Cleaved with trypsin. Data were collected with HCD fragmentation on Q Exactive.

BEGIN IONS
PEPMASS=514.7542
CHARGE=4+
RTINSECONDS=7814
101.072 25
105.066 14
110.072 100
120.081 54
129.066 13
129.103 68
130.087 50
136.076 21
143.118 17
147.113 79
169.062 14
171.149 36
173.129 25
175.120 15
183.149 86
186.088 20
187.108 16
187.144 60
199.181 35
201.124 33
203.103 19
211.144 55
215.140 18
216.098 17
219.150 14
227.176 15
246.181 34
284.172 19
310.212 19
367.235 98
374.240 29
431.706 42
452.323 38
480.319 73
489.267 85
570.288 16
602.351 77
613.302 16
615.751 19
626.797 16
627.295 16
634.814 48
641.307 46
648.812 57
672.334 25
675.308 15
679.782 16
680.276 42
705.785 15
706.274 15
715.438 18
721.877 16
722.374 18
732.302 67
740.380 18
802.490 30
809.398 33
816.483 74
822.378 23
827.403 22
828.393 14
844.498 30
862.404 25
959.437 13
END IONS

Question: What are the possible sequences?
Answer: PIVGILSQEC(cam)HFDEFHK (prob. 0.99)

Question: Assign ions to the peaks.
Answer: 101.072 (immonium Q), 110.072 (immonium H), 120.081 (immonium F), 129.103 (y1-H2O), 130.087 (y1-NH3), 147.113 (y1), 183.149 (a2), 211.144 (b2), 284.172 (y2), 310.212 (b3), 367.235 (b4), 452.323 (a5), 480.319 (b5), 615.751 (y9-H2O^2), 675.308 (y5), 679.782 (y10-H2O^2), 680.276 (y10-NH3^2), 732.302 (y11^2), 822.378 (y6), 959.437 (y7)

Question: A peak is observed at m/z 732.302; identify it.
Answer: Peak m/z 732.302 -> y11^2: the last 11 residues (SQECHFDEFHK), charge 2+.

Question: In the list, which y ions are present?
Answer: y1, y2, y5, y6, y7 and y11.

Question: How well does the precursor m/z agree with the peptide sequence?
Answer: The computed m/z is 514.7544; the error is therefore -0.3 ppm.

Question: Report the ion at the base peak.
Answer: m/z 110.072 = immonium H; the immonium ion of histidine.